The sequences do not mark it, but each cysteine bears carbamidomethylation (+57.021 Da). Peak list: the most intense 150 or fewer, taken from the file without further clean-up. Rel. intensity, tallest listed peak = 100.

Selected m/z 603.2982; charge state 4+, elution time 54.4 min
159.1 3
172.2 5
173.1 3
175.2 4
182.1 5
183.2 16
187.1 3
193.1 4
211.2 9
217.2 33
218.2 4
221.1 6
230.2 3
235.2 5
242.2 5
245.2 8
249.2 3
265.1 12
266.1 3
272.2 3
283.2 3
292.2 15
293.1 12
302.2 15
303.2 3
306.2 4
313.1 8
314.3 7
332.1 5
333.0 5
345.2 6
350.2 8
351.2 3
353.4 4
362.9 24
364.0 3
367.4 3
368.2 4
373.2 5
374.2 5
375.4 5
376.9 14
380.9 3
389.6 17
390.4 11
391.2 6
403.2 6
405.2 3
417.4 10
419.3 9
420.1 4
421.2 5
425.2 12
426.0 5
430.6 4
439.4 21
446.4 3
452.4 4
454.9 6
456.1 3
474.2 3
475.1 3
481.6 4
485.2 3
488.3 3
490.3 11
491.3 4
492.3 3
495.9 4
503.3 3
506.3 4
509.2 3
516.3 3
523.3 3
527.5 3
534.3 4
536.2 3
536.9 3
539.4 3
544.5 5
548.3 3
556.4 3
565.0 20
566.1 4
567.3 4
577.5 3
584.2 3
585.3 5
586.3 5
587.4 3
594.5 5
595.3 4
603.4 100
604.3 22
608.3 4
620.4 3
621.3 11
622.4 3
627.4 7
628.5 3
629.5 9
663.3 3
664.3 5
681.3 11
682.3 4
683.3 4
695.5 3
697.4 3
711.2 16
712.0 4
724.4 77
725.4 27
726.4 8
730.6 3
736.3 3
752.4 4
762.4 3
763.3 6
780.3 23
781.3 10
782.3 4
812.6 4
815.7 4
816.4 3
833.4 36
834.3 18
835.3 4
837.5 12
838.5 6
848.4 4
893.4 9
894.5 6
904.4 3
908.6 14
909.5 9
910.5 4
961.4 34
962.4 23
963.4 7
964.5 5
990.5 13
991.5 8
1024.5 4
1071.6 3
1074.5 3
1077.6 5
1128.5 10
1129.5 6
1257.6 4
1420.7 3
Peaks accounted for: 175.2 y1 +R, 306.2 y2 +M, 419.3 y3 +I, 490.3 y4 +A, 627.4 y5 +H, 724.4 y6 +P, 362.9 y6^2+, 837.5 y7 +L, 908.6 y8 +A, 454.9 y8^2+, 1071.6 y9 +Y, 1128.5 y10 +G, 565.0 y10^2+, 1257.6 y11 +E, 629.5 y11^2+, 1420.7 y12 +Y, 711.2 y12^2+, 681.3 b7, 780.3 b8 +V, 439.4 b9^2+ +P, 990.5 b10 +I, 961.4 b18^2+, 663.3 b7-H2O, 762.4 b8-H2O, 763.3 b8-NH3, 420.1 y3 isotope, 491.3 y4 isotope, 628.5 y5 isotope, 682.3 b7 isotope, 725.4 y6 isotope, 781.3 b8 isotope, 838.5 y7 isotope, 909.5 y8 isotope, 991.5 b10 isotope, 1129.5 y10 isotope
Candidate: GDGVTHNVPIYEGYALPHAIMR
Assignment confidence: probable
Mods: none; Error: -10.9 ppm; Backbone bonds with an ion: 15 of 21; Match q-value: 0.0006; Measured neutral mass: 2409.164 Da; Order taken from the database: G1-N7

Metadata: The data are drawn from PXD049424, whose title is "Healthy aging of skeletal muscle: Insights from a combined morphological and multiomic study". The sample was sourced from Homo sapiens. Sample details: material: skeletal muscle biopsy; clinical group: healthy (no neuromuscular disorder); extract: whole tissue protein lysate, tryptic digest. Proteins were subjected to digestion with trypsin. For these measurements the instrument was Orbitrap Fusion Lumos and fragmentation was done by HCD. The fragment scans are low resolution (about ±0.5 m/z).